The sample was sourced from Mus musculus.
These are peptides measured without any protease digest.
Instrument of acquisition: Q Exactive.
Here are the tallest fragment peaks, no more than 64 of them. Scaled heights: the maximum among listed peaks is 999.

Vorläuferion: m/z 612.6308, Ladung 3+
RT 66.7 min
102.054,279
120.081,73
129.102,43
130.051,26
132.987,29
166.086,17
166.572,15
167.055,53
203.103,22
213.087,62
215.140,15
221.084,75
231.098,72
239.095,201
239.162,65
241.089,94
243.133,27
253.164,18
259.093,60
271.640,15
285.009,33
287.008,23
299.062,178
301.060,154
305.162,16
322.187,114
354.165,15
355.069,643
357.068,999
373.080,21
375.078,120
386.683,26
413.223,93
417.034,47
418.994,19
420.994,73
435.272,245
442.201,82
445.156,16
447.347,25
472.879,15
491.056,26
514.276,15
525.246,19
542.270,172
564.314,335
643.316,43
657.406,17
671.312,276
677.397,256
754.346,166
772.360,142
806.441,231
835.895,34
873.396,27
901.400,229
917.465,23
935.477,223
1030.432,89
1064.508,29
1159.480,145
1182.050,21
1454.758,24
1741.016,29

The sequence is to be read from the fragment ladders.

Precursor m/z 612.6308 at 3+ works out to 1834.871 Da neutral mass.

y ladder, starting at 19.018 for water plus a proton, read from the C-terminus:
y1 166.086: +147.068 = F
y2 322.187: +156.101 = R
y3 435.272: +113.085 = L/I
y4 564.314: +129.042 = E
y5 677.397: +113.083 = L/I
y6 806.441: +129.044 = E
y7 935.477: +129.036 = E
y8 1064.508: +129.031 = E
Taking the last y ion from MH+ leaves 771.37 = a gap (residues unknown)

The b series is read from the N-terminus and starts from a proton (1.007):
b? 413.223: +412.216 = a gap (residues unknown)
b? 542.270: +129.047 = E
b? 671.312: +129.042 = E
b? 772.360: +101.048 = T
b? 901.400: +129.040 = E
b? 1030.432: +129.032 = E
b? 1159.480: +129.048 = E

Partial sequence: <gap 412.216>EETEEELELRF. L stands for leucine or isoleucine, which have the same mass.

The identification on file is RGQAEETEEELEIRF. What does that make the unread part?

RGQA weighs 412.218, for the gap of 412.216.
Whole peptide: calculated 1834.870 Da, measured 1834.871.

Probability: 0.99
Identified fragments:
- 102.054: immonium E
- 120.081: immonium F
- 166.086: y1
- 203.103: internal ET-CO
- 213.087: internal ET-H2O
- 215.140: internal EL-CO
- 231.098: internal ET
- 243.133: internal EL
- 259.093: internal EE
- 271.640: b5 2+
- 305.162: y2-NH3
- 322.187: y2
- 386.683: b7 2+
- 413.223: b4
- 435.272: y3
- 442.201: b8-H2O 2+
- 514.276: a5
- 525.246: b5-NH3
- 542.270: b5
- 564.314: y4
- 643.316: a6
- 671.312: b6
- 677.397: y5
- 754.346: b7-H2O
- 772.360: b7
- 806.441: y6
- 835.895: b14 2+
- 901.400: b8
- 917.465: y7-H2O
- 935.477: y7
- 1030.432: b9
- 1064.508: y8
- 1159.480: b10